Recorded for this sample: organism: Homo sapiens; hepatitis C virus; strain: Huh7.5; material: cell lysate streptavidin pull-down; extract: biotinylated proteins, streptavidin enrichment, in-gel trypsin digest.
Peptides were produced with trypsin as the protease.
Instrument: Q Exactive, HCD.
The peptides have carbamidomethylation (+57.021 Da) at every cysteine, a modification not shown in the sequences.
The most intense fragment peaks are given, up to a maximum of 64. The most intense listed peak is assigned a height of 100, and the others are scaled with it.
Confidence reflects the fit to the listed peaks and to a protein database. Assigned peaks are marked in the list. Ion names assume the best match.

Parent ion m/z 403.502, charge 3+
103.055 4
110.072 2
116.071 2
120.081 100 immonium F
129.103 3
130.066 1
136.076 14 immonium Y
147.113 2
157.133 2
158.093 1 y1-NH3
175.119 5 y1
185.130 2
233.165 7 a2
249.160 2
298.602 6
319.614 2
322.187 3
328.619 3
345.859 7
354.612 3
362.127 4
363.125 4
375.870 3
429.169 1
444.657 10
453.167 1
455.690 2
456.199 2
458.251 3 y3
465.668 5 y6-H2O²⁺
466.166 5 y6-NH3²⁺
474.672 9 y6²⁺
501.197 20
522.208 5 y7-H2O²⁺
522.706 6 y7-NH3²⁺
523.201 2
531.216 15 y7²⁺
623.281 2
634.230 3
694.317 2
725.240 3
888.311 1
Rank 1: FLYECPWR plus a calcium ion in place of two protons (+37.947 Da), site not determined
Probability: 90%